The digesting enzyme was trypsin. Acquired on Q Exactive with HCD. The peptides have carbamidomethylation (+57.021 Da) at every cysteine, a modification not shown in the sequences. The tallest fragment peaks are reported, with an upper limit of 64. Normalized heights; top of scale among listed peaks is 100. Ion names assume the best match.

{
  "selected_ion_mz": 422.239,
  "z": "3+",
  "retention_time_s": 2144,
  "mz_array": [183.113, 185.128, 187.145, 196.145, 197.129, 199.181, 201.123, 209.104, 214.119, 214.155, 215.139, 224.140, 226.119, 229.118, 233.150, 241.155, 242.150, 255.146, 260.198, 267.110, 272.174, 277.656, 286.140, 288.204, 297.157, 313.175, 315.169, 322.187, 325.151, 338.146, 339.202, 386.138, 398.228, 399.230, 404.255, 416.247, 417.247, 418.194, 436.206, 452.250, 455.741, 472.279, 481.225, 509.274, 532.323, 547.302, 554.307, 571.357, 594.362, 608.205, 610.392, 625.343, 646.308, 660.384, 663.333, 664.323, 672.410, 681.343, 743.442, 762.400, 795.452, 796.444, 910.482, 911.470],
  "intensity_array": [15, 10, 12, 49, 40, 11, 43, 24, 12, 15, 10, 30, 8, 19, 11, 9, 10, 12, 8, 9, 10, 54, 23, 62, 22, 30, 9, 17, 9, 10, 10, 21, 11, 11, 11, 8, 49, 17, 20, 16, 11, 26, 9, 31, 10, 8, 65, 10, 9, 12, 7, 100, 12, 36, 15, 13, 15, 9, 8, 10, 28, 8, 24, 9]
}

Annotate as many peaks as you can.
| m/z | ion |
|---|---|
| 625.343 | y5 |
| 554.307 | y4 |
| 288.204 | y2 |
| 277.656 | y4++ |
| 417.247 | y3 |
| 201.123 | ID-CO internal |
| 509.274 | b5-H2O |
| 313.175 | y5++ |
| 224.140 | b2-H2O |
| 795.452 | y7 |
| 910.482 | y8 |
| 209.104 | AH internal |
| 286.140 | IDG internal |
| 229.118 | ID internal |
| 322.187 | IAH internal |
| 452.250 | b4-H2O |
| 214.155 | a2 |
| 398.228 | y7++ |
| 455.741 | y8++ |
| 338.146 | AHE internal |
| 185.128 | IA internal |
| 242.150 | b2 |
| 267.110 | HE internal |

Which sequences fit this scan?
{"QLIDGIAHELR": "99%"}

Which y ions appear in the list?
y2, y3, y4, y5, y7 and y8.

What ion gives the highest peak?
It is y5 at m/z 625.343: the last 5 residues (AHELR), charge 1+.